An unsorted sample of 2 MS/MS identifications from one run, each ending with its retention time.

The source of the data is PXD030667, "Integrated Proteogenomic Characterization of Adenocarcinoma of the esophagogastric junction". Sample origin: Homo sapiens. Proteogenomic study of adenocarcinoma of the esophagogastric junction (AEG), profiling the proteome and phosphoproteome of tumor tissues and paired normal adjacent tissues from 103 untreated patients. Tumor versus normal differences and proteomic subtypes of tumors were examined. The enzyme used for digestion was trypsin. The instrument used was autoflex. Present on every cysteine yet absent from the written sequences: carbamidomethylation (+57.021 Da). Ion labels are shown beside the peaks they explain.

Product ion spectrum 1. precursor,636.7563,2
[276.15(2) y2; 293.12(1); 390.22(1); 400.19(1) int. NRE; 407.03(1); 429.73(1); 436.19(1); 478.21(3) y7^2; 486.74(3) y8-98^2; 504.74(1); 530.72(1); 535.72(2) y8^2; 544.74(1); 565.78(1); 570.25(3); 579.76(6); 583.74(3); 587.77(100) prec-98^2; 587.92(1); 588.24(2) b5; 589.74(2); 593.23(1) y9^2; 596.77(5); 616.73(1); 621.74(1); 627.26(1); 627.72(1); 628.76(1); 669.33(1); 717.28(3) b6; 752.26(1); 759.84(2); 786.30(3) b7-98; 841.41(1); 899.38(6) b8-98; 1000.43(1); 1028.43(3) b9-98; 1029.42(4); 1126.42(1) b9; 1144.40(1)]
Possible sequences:
- SDDNRES[+79.9663]LEK, very high
RT (min): 10.0

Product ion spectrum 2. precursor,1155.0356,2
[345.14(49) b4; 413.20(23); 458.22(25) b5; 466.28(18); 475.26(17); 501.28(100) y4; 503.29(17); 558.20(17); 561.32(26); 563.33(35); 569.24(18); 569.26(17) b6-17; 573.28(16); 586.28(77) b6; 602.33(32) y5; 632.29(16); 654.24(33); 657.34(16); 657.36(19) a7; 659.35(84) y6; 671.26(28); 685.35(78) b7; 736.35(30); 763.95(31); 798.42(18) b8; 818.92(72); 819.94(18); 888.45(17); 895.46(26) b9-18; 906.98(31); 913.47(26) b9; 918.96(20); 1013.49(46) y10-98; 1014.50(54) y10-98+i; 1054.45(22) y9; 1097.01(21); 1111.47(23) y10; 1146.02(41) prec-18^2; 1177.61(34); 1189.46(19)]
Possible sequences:
- SEGALQVLDGEVGS[+79.9663]LDGTPQTR, very high
RT (min): 55.4